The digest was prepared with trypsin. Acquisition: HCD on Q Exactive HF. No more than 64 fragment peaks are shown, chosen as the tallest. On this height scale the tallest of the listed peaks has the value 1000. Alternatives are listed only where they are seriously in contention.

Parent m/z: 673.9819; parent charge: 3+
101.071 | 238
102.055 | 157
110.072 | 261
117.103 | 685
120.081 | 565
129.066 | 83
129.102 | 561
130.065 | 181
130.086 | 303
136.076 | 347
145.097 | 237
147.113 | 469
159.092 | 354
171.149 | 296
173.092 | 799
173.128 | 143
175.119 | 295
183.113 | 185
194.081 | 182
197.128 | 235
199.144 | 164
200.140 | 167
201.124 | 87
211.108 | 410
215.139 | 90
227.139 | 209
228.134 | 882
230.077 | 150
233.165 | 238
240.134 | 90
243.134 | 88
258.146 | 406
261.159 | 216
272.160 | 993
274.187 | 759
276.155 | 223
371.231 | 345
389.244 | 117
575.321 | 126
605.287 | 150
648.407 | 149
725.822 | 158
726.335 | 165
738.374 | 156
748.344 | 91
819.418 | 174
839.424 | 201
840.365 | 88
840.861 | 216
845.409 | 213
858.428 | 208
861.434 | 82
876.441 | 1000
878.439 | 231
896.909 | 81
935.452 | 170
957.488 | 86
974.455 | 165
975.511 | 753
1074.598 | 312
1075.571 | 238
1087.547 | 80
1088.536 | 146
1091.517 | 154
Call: VQLNDTEEDHTYWLEK
Assignment confidence: very strong, 99%
Modified residues: none
Monoisotopic mass: 2018.9222 Da
Precursor neutral mass: 2018.924 Da
Order taken from the database: V1-Q2, N4-D5, T6-E8, D9-H10
Fragment annotation: 101.07 [Imm-Q], 102.06 [Imm-E], 110.07 [Imm-H], 129.10 [y(1)-H2O], 130.09 [y(1)-NH3], 136.08 [Imm-Y], 147.11 [y(1)], 159.09 [Imm-W], 200.14 [a(2)], 211.11 [b(2)-NH3], 228.13 [b(2)], 258.15 [y(2)-H2O], 276.16 [y(2)], 371.23 [y(3)-H2O], 389.24 [y(3)], 575.32 [y(4)], 725.82 [y(11)++], 738.37 [y(5)], 839.42 [y(6)], 840.37 [y(13)++], 896.91 [y(14)++], 1091.52 [y(8)]
Another precursor seems to contribute: TAVVVGTITDDVR (2+), giving 173.09 [b(2)], 175.12 [y(1)], 272.16 [b(3)], 274.19 [y(2)], 605.29 [y(5)], 819.42 [y(7)], 876.44 [y(8)], 975.51 [y(9)]